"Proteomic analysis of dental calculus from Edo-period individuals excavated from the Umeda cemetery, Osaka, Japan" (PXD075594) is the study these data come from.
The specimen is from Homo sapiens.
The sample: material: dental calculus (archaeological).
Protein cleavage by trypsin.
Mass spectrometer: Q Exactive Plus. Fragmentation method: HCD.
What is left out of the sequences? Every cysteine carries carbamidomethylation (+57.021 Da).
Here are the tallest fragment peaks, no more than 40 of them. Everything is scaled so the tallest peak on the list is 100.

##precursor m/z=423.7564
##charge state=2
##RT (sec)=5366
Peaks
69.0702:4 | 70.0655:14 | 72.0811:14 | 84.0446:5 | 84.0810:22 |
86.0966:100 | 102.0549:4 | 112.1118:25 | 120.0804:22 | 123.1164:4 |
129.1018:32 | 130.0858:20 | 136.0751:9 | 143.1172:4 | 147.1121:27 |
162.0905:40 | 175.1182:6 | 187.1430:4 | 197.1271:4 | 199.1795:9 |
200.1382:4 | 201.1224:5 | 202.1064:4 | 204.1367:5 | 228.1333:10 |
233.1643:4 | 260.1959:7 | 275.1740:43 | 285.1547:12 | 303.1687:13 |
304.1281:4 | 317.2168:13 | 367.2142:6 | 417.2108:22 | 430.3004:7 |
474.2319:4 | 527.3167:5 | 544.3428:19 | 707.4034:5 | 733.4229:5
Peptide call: (+26)-LYNLGLK
Match probability: 85%
Alternative assignments: none found
Modifications: an acetaldehyde adduct on the N-terminus; Mass error: -3.4 ppm; Backbone bonds with an ion: 6 of 6; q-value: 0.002; From protein: Trimethylguanosine synthase (TGS1, Q96RS0); Species: Homo sapiens; Observed mass: 845.498 Da; Stretches of unproven order: none
Matched peaks: immonium K-NH3 at 84.0810, immonium L/I at 86.0966, a(1) at 112.1118, y(1)-H2O at 129.1018, y(1)-NH3 at 130.0858, immonium Y at 136.0751, y(1) at 147.1121, internal NL-CO at 200.1382, internal NL at 228.1333, y(2) at 260.1959, a(2) at 275.1740, b(2)-H2O at 285.1547, b(2) at 303.1687, y(3) at 317.2168, b(3) at 417.2108, y(4) at 430.3004, y(5)-NH3 at 527.3167, y(5) at 544.3428, y(6) at 707.4034